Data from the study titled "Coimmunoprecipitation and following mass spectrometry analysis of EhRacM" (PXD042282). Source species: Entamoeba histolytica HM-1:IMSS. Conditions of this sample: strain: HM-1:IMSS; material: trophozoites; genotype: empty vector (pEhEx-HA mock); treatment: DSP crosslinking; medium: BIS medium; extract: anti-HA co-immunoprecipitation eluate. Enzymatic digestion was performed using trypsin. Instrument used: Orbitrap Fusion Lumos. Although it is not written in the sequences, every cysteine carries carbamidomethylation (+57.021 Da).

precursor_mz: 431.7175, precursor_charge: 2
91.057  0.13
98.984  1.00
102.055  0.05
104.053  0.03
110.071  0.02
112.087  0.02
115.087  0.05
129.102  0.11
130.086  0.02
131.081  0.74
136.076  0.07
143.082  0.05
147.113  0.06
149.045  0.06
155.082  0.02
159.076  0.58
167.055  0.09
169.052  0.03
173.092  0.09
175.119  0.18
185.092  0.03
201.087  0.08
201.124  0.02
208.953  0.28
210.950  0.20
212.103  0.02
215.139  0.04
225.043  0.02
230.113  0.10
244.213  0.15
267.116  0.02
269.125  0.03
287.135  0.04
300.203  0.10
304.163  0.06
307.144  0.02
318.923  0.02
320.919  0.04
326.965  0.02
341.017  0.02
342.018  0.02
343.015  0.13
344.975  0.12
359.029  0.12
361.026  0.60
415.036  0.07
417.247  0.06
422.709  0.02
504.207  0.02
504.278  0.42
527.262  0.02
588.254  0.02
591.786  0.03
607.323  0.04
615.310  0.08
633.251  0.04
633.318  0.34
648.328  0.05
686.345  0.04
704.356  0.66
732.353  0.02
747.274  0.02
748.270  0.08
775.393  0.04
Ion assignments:
  175.119 y1 +R
  304.163 y2 +E
  417.247 y3 +I
  504.278 y4 +S
  633.318 y5 +E
  704.356 y6 +A
  775.393 y7 +A
  159.076 b2 +SA
  230.113 b3 +A
  287.135 y2-NH3
  615.310 y5-H2O
  686.345 y6-H2O
  212.103 b3-H2O
  131.081 a2
  422.709 precursor-H2O^2
  115.087 internal AA-CO
  143.082 internal AA
  173.092 internal AE-CO
  201.087 internal AE
  201.124 internal SI
  102.055 E immonium
  112.087 R-NH3 immonium
Ranked matches:
1) SAAESIER (99%)
Chemical formula: C34H59N11O15
Theoretical neutral mass: 861.4192 Da
Explained intensity: 48%
Organism: Entamoeba histolytica
Order not fixed by the main ion series: none